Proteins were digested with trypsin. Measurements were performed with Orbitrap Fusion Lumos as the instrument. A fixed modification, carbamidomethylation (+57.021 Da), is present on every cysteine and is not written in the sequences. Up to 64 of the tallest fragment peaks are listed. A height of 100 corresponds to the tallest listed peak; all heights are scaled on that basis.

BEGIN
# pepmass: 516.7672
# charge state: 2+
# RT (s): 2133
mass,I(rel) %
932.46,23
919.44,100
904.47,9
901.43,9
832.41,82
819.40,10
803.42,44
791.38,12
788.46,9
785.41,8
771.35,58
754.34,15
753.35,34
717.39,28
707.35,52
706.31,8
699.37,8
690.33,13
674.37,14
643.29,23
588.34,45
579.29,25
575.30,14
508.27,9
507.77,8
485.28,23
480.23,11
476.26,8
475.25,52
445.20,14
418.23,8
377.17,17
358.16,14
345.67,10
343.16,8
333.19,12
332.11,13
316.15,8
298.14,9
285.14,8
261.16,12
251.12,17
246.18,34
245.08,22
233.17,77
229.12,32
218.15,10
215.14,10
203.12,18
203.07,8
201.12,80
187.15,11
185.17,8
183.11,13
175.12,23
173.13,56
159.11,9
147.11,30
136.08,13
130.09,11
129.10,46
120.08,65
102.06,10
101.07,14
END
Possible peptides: {"LSDELGGDVK": 0.99}
Mods: none | Formula: C43H73N11O18 | Error: +6.1 ppm | Explained intensity: 43% | Bond coverage: 8 of 9 | Precursor neutral mass: 1031.520 Da | Stretches of unproven order: G7-D8
Annotated peaks: 102.06 = Imm-E, 129.10 = y1-H2O, 130.09 = y1-NH3, 147.11 = y1, 173.13 = a2, 183.11 = b2-H2O, 201.12 = b2, 246.18 = y2, 298.14 = b3-H2O, 316.15 = b3, 332.11 = internal-SDE, 343.16 = internal-LGGD, 358.16 = internal-DEL, 418.23 = y4, 445.20 = b4, 475.25 = y5, 588.34 = y6, 699.37 = y7-H2O, 832.41 = y8, 901.43 = y9-H2O, 919.44 = y9